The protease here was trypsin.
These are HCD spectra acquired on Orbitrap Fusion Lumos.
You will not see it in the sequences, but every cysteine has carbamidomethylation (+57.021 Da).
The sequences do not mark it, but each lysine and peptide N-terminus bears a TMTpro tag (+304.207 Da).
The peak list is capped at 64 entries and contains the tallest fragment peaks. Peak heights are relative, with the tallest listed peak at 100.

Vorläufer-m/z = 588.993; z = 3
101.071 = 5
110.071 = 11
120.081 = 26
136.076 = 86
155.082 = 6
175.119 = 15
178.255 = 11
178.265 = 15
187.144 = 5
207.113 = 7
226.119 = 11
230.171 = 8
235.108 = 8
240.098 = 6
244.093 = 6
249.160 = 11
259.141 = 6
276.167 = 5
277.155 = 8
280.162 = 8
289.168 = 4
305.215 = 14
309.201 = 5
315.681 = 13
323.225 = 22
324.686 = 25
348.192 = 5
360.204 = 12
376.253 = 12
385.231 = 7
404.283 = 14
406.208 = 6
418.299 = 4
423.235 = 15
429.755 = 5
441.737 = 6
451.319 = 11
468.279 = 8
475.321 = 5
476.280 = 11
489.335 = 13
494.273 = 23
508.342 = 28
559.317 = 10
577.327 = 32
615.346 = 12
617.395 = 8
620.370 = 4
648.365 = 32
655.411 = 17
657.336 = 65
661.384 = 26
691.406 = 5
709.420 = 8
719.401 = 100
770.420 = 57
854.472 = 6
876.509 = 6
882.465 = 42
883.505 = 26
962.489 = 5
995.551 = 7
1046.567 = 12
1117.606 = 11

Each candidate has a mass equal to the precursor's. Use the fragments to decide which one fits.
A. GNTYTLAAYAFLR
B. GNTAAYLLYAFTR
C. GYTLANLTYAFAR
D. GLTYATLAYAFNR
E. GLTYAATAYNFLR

B, i.e. GNTAAYLLYAFTR.

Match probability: 99%
Matched peaks:
120.081	imm(F)
136.076	imm(Y)
175.119	y1
207.113	internal AY-CO
235.108	internal AY
249.160	internal YL-CO
259.141	y2-NH3
276.167	y2
277.155	internal YL
305.215	cleaved tag
348.192	internal AYL
406.208	y3-NH3
423.235	y3
476.280	b2
494.273	y4
577.327	b3
620.370	a4
648.365	b4
657.336	y5
691.406	a5
719.401	b5
770.420	y6
854.472	a6
882.465	b6
883.505	y7
995.551	b7
1046.567	y8
1117.606	y9